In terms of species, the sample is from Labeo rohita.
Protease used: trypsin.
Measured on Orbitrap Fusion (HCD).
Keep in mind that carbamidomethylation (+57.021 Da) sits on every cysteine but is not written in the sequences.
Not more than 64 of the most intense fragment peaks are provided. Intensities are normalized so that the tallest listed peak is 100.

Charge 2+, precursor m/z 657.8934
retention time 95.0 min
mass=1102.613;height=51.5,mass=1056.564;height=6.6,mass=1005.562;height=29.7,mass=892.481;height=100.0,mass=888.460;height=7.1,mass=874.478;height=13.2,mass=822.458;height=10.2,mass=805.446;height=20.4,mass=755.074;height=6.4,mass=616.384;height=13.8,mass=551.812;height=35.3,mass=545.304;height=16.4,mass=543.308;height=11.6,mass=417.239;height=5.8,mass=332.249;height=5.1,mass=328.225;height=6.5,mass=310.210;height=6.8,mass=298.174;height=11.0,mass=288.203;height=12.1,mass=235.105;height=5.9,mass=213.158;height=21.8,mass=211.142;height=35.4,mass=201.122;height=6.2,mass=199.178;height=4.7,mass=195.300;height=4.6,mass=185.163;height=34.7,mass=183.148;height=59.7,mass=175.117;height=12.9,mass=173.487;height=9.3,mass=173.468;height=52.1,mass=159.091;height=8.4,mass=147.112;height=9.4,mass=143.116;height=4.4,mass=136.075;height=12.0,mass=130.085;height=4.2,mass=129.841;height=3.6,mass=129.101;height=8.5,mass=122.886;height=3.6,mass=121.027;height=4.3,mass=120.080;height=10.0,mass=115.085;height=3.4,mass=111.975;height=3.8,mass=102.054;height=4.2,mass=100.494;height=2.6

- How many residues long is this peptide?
  11 residues.

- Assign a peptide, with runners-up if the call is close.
  VLPLSFLQELR
ID confidence: confident

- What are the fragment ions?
  175.117 = y1; 288.203 = y2; 417.239 = y3; 545.304 = y4; 805.446 = y6; 892.481 = y7; 1005.562 = y8; 1102.613 = y9; 551.812 = y9++; 213.158 = b2; 310.210 = b3; 874.478 = y7-H2O; 185.163 = a2; 183.148 = LP-CO internal; 201.122 = LS internal; 211.142 = LP internal; 235.105 = SF internal; 298.174 = PLS internal; 102.054 = Imm-E; 120.080 = Imm-F

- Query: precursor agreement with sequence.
  The error is +1.2 ppm relative to the theoretical m/z of 657.8926.

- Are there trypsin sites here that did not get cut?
  The peptide contains none.